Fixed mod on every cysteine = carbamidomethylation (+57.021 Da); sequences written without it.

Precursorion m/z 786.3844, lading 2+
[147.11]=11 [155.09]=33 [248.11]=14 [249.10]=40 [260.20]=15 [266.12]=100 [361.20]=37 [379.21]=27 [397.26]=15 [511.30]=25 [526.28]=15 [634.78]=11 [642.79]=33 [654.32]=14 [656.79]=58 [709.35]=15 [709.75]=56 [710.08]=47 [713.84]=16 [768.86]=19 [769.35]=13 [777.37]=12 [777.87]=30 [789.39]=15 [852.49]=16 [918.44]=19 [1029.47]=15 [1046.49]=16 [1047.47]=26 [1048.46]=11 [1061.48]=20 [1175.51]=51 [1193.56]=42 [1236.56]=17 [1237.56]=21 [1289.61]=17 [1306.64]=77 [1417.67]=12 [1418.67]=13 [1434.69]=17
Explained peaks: 147.11 -> y1+ | 260.20 -> y2+ | 397.26 -> y3+ | 511.30 -> y4+ | 789.39 -> y6+ | 918.44 -> y7+ | 1046.49 -> y8+ | 1193.56 -> y9+ | 1306.64 -> y10+ | 1434.69 -> y11+ | 266.12 -> b2+ | 379.21 -> b3+ | 526.28 -> b4+ | 1061.48 -> b8+ | 1175.51 -> b9+ | 656.79 -> b10++ | 1029.47 -> y8-NH3+ | 1289.61 -> y10-NH3+ | 1417.67 -> y11-NH3+ | 709.35 -> y11-NH3++ | 248.11 -> b2-H2O+ | 249.10 -> b2-NH3+ | 361.20 -> b3-H2O+ | 777.37 -> precursor-H2O++ | 777.87 -> precursor-NH3++ | 1418.67 -> y11-NH3+ iso1
Proposed peptides:
#1 HQLFQEYDNHIK, very strong
Mods: none | Formula: C71H102N20O21 | Monoisotopic mass: 1570.7528 Da | Precursor mass error: +0.9 ppm | Cleavages seen: 10 of 11 | Residues the ladder does not order: Y7-D8

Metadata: Biological source: Homo sapiens. Sample details: strain: HEK293T; material: virus-like particles; genotype: GAG-NEMO (IKBKG) bait. The fragments were produced by HCD.